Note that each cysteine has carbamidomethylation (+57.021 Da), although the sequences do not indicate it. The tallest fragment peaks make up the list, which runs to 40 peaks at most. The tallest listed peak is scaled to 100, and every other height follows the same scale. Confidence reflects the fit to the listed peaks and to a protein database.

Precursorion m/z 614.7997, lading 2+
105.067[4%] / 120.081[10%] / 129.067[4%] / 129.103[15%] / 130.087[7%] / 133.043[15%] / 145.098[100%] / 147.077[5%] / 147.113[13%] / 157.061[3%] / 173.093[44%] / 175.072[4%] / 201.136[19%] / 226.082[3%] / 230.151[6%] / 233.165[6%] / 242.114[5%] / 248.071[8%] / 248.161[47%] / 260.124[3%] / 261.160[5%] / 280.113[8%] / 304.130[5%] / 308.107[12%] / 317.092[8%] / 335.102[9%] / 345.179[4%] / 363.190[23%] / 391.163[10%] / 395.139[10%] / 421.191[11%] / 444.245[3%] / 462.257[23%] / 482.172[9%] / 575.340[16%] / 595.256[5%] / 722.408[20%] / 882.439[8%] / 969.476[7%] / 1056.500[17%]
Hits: {"TASSCFIVDTK": "confident"}
PTMs: only the fixed ones
Formula: C52H85N13O19S
Mass error: +3.5 ppm
Share of listed intensity explained: 91%
Cleavages seen: 9 of 10
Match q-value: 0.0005
Measured neutral mass: 1227.585 Da
Order not shown by the fragments: T1-A2
Marked peaks:
ion	m/z
y1 +K	147.113
y2 +T	248.161
y3 +D	363.190
y4 +V	462.257
y5 +I	575.340
y6 +F	722.408
y7 +C	882.439
y8 +S	969.476
y9 +S	1056.500
b2 +TA	173.093
b3 +S	260.124
y1-H2O	129.103
y1-NH3	130.087
y2-H2O	230.151
y3-H2O	345.179
y4-H2O	444.245
b3-H2O	242.114
a2	145.098
int. SS-CO	147.077
int. SS-H2O	157.061
int. SS	175.072
int. FI-CO	233.165
int. SC	248.071
int. FI	261.160
int. CF-CO	280.113
int. CF	308.107
int. SSC-H2O	317.092
int. SSC	335.102
int. SCF	395.139
int. CFI	421.191
int. SSCF	482.172
imm(F)	120.081
imm(C(cam))	133.043

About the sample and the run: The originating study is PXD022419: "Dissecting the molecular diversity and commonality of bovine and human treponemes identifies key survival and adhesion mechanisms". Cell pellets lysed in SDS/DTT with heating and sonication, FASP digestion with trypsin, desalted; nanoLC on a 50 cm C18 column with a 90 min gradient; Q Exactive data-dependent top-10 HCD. Recorded for this sample: material: cell pellet. Digestion of the proteins employed trypsin. Instrument: Q Exactive.